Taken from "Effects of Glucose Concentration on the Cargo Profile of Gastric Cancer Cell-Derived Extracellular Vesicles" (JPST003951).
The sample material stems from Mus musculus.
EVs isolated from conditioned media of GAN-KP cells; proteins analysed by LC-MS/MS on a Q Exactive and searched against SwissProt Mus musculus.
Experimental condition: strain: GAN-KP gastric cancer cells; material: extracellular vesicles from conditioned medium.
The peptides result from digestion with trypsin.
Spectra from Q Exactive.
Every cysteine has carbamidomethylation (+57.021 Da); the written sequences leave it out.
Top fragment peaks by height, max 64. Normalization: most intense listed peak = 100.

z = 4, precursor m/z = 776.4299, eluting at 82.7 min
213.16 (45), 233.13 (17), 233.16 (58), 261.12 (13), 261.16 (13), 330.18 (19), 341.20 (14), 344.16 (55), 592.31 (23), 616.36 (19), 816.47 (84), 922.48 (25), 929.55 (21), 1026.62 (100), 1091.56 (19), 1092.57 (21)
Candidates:
1) IFSFPAPSHVVIATFPYTTPISIWLAAR, 60%
Peak annotations:
1026.62 y9
816.47 y7
233.16 a2
213.16 int(VI)
592.31 b5
929.55 y8
616.36 y5
330.18 b3-H2O
261.12 int(PY)
261.16 b2